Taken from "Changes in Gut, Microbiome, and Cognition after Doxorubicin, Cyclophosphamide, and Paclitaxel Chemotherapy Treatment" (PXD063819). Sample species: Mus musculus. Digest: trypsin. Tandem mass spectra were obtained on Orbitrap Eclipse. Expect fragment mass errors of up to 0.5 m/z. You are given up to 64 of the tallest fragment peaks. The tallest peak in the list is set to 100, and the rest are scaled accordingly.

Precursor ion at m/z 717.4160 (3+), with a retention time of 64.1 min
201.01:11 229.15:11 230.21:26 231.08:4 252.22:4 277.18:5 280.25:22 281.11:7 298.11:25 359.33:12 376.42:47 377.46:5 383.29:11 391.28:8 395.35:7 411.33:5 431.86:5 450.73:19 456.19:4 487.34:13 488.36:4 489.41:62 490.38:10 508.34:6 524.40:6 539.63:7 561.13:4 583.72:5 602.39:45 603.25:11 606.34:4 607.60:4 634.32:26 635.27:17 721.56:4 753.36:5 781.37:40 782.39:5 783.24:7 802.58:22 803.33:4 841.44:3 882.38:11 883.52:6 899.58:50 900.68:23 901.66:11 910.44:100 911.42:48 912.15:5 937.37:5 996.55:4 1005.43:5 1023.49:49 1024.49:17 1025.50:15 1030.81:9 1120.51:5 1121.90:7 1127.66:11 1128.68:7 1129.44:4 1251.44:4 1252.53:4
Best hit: [+229.1629]-EQFFEIPMPSIILK[+229.1629] (prob. 0.99)
Mods: a TMT 6/10/11-plex tag on the N-terminus and a TMT 6/10/11-plex tag on K14 | Elemental formula: C97[13C]8H166N18[15N]2O25S | Error: -0.1 ppm | Backbone bonds with an ion: 11 of 13 | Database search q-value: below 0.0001 | Protein match: Lysophospholipase D GDPD1 (Gdpd1, Q9CRY7) | Location: 224-237 | Neutral mass: 2149.226 Da | Order not fixed by the main ion series: E1-Q2, S10-I11
Peak identities: 359.33 b(1) or y(1)-NH3; 376.42 y(1); 377.46 y(1) isotope; 391.28 b(4) 2+; 487.34 b(2); 488.36 b(2) isotope; 489.41 y(2); 490.38 y(2) isotope; 602.39 y(3); 603.25 y(3) isotope; 606.34 a(3); 634.32 b(3); 753.36 a(4); 781.37 b(4); 782.39 b(4) isotope; 802.58 y(5); 899.58 y(6); 900.68 y(6) isotope; 910.44 b(5); 911.42 b(5) isotope; 1005.43 b(6)-H2O; 1023.49 b(6); 1024.49 b(6) isotope; 1120.51 b(7); 1127.66 y(8); 1128.68 y(8) isotope